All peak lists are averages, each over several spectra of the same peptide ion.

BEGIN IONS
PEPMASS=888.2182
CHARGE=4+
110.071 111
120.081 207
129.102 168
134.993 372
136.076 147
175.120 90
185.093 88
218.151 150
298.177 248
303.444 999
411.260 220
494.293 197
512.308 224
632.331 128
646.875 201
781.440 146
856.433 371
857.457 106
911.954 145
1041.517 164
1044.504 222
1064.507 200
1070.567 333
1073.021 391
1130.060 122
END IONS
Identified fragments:
110.071 → imm H
129.102 → y1-H2O
136.076 → imm Y
185.093 → b2
218.151 → y2
298.177 → b3
411.260 → b4
494.293 → b5-H2O
512.308 → b5
632.331 → y6
646.875 → b12^2
856.433 → y16^2
911.954 → y17-NH3^2
1044.504 → y19^2
1064.507 → y20-NH3^2
1070.567 → y10
1073.021 → y20^2
ID: SPLLTPEKAIELLGTM[Oxidation]QGGYNIHPLIDALDDAK (0.90)
Modified residues: oxidation on M16 | Elemental formula: C158H257N39O51S | Calculated monoisotopic mass: 3548.8436 Da | Bond coverage: 11 of 32 | Species: Escherichia coli

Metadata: Sample from Escherichia coli. MS2 fragmentation method: HCD.